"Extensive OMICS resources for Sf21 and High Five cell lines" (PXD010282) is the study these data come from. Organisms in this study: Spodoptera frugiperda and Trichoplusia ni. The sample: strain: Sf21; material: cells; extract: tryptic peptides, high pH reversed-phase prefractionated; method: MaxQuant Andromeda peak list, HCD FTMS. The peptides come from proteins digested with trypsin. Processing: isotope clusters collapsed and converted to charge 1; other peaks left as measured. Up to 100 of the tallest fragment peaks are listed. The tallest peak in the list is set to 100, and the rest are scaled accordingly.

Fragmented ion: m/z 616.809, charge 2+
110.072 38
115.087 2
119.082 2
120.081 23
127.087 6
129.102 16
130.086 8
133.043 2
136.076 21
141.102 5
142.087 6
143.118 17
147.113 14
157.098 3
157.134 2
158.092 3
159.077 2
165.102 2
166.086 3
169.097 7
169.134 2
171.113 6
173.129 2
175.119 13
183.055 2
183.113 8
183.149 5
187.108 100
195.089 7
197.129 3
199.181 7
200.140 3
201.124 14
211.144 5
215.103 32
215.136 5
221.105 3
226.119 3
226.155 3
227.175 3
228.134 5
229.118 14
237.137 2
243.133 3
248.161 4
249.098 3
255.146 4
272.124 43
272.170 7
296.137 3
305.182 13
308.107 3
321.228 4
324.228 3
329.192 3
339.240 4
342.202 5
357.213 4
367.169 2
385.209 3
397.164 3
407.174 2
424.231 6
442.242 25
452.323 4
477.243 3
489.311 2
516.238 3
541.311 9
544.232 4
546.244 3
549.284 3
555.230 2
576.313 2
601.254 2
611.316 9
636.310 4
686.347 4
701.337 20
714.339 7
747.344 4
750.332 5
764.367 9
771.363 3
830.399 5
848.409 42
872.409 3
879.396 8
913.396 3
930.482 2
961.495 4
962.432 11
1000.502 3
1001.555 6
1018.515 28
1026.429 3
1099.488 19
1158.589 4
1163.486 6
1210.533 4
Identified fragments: y1+ +K at 147.113; y2+ +T at 248.161; y3+ +G at 305.182; y4+ +H at 442.242; y5+ +V at 541.311; y6+ +C(cam) at 701.337; y7+ +F at 848.409; y8+ +L at 961.495; y9+ +G at 1018.515; b2+ +DV at 215.103; b3+ +G at 272.124; b4+ +L at 385.209; y1-H2O+ at 129.102; y1-NH3+ at 130.086; y4-H2O+ at 424.231; y7-H2O+ at 830.399; y9-H2O+ at 1000.502; a2+ at 187.108; a4+ at 357.213; int(GL-CO) at 143.118; int(VG) at 157.098; int(GT) at 159.077; int(GL) at 171.113; int(HG) at 195.089; int(VH) at 237.137; int(HGT) at 296.137; int(FC(cam)) at 308.107; int(C(cam)VH) at 397.164; int(FC(cam)V) at 407.174; int(FC(cam)VH) at 544.232; imm H at 110.072; imm F at 120.081; imm C(cam) at 133.043
Best match: DVGLFC(cam)VHGTK
Reliability: 0.99
PTMs: carbamidomethylation on C6; Molecular formula: C54H85N15O16S; Calculated mass: 1231.6019 Da; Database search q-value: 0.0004; Precursor neutral mass: 1231.603 Da; Order not fixed by the main ion series: D1-V2